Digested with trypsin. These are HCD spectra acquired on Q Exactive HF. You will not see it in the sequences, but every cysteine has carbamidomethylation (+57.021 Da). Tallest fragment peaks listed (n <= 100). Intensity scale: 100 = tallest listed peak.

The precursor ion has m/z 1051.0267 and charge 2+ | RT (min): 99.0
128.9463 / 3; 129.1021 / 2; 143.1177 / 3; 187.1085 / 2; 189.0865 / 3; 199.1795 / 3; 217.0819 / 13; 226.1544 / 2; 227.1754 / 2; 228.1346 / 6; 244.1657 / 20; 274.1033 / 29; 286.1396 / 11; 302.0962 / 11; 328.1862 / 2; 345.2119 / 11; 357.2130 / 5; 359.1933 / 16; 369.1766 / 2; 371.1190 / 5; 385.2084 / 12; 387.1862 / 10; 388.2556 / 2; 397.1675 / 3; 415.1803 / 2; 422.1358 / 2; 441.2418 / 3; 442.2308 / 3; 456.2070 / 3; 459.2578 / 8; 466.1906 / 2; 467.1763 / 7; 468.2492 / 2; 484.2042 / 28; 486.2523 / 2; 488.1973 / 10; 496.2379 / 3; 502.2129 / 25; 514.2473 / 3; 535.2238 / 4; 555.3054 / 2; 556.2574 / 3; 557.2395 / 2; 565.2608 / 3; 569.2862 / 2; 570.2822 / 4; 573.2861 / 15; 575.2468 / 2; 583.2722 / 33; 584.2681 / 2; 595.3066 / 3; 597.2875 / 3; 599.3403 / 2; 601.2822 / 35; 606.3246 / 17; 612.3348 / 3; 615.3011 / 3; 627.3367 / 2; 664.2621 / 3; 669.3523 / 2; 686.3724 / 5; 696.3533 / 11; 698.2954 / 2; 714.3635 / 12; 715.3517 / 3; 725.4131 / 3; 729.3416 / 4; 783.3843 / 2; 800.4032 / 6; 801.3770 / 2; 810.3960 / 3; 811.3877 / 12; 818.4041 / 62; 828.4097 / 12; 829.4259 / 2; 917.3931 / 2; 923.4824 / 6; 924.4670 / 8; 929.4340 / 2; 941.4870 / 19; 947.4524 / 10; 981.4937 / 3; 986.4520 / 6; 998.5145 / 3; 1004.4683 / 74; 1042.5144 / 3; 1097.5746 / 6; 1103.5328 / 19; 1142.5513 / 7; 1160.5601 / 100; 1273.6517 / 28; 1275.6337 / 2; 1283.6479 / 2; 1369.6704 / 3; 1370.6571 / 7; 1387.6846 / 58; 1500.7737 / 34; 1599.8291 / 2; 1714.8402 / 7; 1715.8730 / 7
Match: SEGIDVINLGVGEPDFNTPK (0.99)
Mods: none
Formula: C92H145N23O33
Calculated monoisotopic mass: 2100.0375 Da
Error: +0.6 ppm
Matched intensity: 85%
Protein: Aminotransferase (BSQ49_04805, A0A3Q8C990)
Residues: 27-46
Protein's organism: Liquorilactobacillus hordei
Precursor neutral mass: 2100.039 Da
Ions assigned:
y1-H2O 129.1021
a2 189.0865
b2 217.0819
y2-H2O 226.1544
IN internal 228.1346
y2 244.1657
b3 274.1033
GID internal 286.1396
y3-NH3 328.1862
y3 345.2119
a4 359.1933
b4-H2O 369.1766
GIDV internal 385.2084
b4 387.1862
EGID internal 415.1803
y4-H2O 441.2418
y4-NH3 442.2308
y4 459.2578
b5-H2O 484.2042
b5 502.2129
a6 573.2861
PDFNT internal 575.2468
b6-H2O 583.2722
b6 601.2822
y5 606.3246
a7 686.3724
b7-H2O 696.3533
b7 714.3635
y7-H2O 800.4032
y7-NH3 801.3770
b8-H2O 810.3960
b8-NH3 811.3877
y7 818.4041
b8 828.4097
b9-H2O 923.4824
b9-NH3 924.4670
y8-H2O 929.4340
b9 941.4870
y8 947.4524
b10-NH3 981.4937
y9-H2O 986.4520
b10 998.5145
y9 1004.4683
p-NH3²⁺ 1042.5144
b11 1097.5746
y10 1103.5328
y11-H2O 1142.5513
y11 1160.5601
y12 1273.6517
b13 1283.6479
y13-H2O 1369.6704
y13-NH3 1370.6571
y13 1387.6846
y14 1500.7737
y15 1599.8291
y16 1714.8402